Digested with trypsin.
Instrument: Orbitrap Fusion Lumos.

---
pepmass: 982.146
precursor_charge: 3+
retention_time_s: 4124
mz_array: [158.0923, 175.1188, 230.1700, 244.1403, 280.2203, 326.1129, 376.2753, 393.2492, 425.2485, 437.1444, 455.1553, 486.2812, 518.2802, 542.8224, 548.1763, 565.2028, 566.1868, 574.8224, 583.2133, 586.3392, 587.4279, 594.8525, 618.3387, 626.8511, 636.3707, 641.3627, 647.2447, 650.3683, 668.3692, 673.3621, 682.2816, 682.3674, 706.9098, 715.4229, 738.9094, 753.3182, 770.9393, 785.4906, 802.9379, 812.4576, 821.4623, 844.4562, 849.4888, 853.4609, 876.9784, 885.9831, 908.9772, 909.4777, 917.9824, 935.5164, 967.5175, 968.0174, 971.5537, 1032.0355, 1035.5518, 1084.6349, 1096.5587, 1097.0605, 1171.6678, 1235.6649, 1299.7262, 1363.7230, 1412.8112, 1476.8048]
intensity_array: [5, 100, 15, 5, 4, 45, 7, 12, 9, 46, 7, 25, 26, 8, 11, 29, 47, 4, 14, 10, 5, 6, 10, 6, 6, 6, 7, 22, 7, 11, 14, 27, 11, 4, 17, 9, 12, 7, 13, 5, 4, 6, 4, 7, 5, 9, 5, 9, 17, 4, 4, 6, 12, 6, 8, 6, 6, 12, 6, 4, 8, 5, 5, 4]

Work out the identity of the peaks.
y1 +R	175.1188
y2 +C[Trioxidation]	326.1129
y3 +E	455.1553
y4 +Q	583.2133
y5 +V	682.2816
y6 +A	753.3182
b1 +[TMT6plex]-K[TMT6plex]	587.4279
b3 +M[Oxidation]D	849.4888
b3++	425.2485
b5 +AD	1035.5518
b5++	518.2802
b6++ +L	574.8224
b7 +S	1235.6649
b7++	618.3387
b8 +Q	1363.7230
b8++	682.3674
b9 +L	1476.8048
b9++	738.9094
b10++ +Q	802.9379
b11++ +T	853.4609
b12++ +E	917.9824
b13++ +V	967.5175
b14++ +E	1032.0355
b15++ +E	1096.5587
y1-NH3	158.0923
y3-H2O	437.1444
y4-H2O	565.2028
y4-NH3	566.1868
b3-CH4SO	785.4906
b5-CH4SO	971.5537
b6-CH4SO	1084.6349
b7-CH4SO	1171.6678
b8-CH4SO	1299.7262
b8-H2O++	673.3621
b9-CH4SO	1412.8112
b11-H2O++	844.4562
b12-H2O++	908.9772
b12-NH3++	909.4777
intact tag	230.1700
b13++ isotope	968.0174
b15++ isotope	1097.0605

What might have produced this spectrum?
- [TMT6plex]-K[TMT6plex]M[Oxidation]DADLSQLQTEVEEAVQEC[Trioxidation]R (good, 90%)